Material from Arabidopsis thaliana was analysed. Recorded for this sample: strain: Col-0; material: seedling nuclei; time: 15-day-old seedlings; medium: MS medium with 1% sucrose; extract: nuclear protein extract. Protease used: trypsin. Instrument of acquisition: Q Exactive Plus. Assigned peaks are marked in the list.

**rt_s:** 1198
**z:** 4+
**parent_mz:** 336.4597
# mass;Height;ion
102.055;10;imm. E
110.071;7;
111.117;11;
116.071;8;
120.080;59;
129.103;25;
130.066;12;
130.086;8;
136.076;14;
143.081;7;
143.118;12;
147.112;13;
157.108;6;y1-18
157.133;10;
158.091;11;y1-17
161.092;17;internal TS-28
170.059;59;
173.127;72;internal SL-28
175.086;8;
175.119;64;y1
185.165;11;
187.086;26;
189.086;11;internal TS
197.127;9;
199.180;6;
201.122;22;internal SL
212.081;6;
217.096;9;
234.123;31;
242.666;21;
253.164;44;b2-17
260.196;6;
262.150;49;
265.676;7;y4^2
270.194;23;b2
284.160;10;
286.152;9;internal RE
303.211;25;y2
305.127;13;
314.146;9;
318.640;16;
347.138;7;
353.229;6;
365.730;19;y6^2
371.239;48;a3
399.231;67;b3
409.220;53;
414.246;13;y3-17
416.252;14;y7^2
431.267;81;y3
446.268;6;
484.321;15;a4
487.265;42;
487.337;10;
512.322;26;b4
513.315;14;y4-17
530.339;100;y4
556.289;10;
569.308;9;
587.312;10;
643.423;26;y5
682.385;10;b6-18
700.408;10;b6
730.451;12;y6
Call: IRELTSLVQKR (very strong, 99%)
PTMs: none
Molecular formula: C58H107N19O17
Monoisotopic mass: 1341.8092 Da
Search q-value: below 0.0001
Residues the ladder does not order: I1-R2